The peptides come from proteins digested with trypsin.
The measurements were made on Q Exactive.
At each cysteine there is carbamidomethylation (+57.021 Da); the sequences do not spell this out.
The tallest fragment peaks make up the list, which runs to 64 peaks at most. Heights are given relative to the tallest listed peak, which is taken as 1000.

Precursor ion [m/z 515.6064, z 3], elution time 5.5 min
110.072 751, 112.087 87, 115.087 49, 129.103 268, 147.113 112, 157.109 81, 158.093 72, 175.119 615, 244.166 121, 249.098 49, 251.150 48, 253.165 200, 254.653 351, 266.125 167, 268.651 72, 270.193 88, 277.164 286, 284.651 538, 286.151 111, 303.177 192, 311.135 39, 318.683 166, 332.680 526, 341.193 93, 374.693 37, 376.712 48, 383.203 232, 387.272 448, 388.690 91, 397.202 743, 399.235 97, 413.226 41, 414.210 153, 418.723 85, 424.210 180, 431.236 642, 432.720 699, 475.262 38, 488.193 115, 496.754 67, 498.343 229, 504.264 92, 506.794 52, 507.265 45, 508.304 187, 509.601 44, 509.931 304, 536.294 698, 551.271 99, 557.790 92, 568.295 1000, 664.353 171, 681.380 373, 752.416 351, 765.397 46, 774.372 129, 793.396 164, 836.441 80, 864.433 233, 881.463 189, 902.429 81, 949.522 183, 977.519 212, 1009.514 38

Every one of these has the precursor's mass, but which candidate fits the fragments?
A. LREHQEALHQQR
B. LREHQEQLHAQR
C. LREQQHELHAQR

A
The number of matched b and y ions is 23 for A, 14 for B and 4 for C.

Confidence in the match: confident, 99%
Fragment matches: 110.072: Imm-H, 112.087: Imm-R-NH3, 157.109: y1-H2O, 158.093: y1-NH3, 175.119: y1, 251.150: internal LH, 253.165: b2-NH3, 266.125: internal HQ, 268.651: b4^2, 270.193: b2, 284.651: y4^2, 286.151: y2-NH3, 303.177: y2, 332.680: b5^2, 341.193: y5^2, 376.712: y6^2, 388.690: b6-NH3^2, 397.202: b6^2, 399.235: b3, 413.226: y3-H2O, 414.210: y3-NH3, 424.210: b7-NH3^2, 431.236: y3, 432.720: b7^2, 496.754: y8-NH3^2, 507.265: internal LHQQ, 509.601: p-H2O^3, 509.931: p-NH3^3, 536.294: b4, 551.271: y4-NH3, 557.790: b9^2, 568.295: y4, 664.353: b5, 681.380: y5, 752.416: y6, 765.397: a6, 793.396: b6, 836.441: a7, 864.433: b7, 881.463: y7, 949.522: a8, 977.519: b8, 1009.514: y8